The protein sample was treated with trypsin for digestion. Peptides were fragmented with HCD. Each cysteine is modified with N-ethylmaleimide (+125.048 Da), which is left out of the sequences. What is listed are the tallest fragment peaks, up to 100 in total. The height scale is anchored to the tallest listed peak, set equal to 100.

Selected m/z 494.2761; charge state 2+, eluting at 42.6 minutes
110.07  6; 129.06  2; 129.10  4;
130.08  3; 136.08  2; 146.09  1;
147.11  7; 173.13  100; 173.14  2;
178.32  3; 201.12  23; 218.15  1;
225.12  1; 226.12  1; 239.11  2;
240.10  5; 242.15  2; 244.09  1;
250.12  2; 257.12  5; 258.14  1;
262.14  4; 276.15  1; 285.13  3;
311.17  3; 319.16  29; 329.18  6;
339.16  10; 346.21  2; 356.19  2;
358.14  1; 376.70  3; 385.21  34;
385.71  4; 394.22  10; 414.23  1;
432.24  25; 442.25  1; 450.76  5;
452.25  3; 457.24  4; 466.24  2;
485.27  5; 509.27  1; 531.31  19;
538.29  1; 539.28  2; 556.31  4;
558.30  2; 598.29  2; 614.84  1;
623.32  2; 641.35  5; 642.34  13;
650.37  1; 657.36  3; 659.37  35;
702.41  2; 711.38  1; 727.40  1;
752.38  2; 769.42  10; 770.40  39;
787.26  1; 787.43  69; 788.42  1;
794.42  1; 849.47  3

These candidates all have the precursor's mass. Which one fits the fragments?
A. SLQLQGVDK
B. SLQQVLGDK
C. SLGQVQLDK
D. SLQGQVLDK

B fits best. Tally of matched b and y ions: 8 for A, 13 for B, 8 for C and 8 for D.

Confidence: 0.99
Peaks accounted for:
  129.10 y1-H2O
  130.08 y1-NH3
  147.11 y1
  173.13 a2
  201.12 b2
  242.15 internal-LQ
  257.12 internal-QQ
  262.14 y2
  311.17 b3-H2O
  319.16 y3
  329.18 b3
  356.19 internal-QQV
  385.21 y7-H2O 2+
  385.71 y7-NH3 2+
  394.22 y7 2+
  414.23 y4-H2O
  432.24 y4
  442.25 y8-NH3 2+
  450.76 y8 2+
  457.24 b4
  485.27 precursor-H2O 2+
  531.31 y5
  539.28 b5-NH3
  556.31 b5
  641.35 y6-H2O
  642.34 y6-NH3
  659.37 y6
  769.42 y7-H2O
  770.40 y7-NH3
  787.43 y7